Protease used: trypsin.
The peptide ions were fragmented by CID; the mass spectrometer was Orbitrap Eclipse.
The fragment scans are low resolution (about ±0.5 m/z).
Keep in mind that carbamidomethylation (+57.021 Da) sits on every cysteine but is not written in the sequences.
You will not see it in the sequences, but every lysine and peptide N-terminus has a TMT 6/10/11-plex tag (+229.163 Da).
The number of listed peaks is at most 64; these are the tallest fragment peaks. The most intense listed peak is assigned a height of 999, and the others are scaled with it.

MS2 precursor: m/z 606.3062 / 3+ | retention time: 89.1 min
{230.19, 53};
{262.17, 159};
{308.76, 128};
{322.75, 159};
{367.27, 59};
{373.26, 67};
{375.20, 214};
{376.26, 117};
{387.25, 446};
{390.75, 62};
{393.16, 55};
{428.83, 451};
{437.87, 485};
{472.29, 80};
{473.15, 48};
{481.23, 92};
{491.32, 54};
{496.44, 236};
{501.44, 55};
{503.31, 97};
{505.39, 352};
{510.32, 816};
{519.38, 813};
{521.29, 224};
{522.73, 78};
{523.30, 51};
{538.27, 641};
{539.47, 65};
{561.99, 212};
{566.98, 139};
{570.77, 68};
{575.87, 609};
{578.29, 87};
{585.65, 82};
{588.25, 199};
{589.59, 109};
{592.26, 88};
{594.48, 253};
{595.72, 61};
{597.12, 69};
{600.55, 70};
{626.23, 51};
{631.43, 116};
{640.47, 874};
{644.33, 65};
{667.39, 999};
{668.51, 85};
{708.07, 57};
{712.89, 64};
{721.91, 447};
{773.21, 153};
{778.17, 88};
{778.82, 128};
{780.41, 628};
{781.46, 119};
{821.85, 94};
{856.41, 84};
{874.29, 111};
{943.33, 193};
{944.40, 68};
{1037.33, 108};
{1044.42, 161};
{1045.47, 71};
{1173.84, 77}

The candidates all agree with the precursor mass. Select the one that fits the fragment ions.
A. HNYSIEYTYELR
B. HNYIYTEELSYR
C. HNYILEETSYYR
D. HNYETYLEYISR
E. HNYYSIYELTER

Choose D, HNYETYLEYISR. Matches (b and y ions) = 7 for A, 11 for B, 9 for C, 26 for D and 9 for E.

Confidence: 99%
Matched peaks:
ion	m/z
y2	262.17
b3^2	322.75
b1	367.27
y3	375.20
b4^2	387.25
y6^2	390.75
b5^2	437.87
y7^2	472.29
b2	481.23
b6-H2O^2	510.32
b6^2	519.38
y4-NH3	521.29
y8^2	522.73
y4	538.27
y4 iso1	539.47
b7-H2O^2	566.98
b7^2	575.87
y9-H2O^2	578.29
parent-H2O^3	600.55
b3-H2O	626.23
b8-H2O^2	631.43
b8^2	640.47
b3	644.33
y5	667.39
y5 iso1	668.51
b9-H2O^2	712.89
b9^2	721.91
b4	773.21
b10^2	778.82
y6	780.41
y6 iso1	781.46
b11^2	821.85
b5-H2O	856.41
b5	874.29
y7	943.33
y7 iso1	944.40
b6	1037.33
y8	1044.42
y8 iso1	1045.47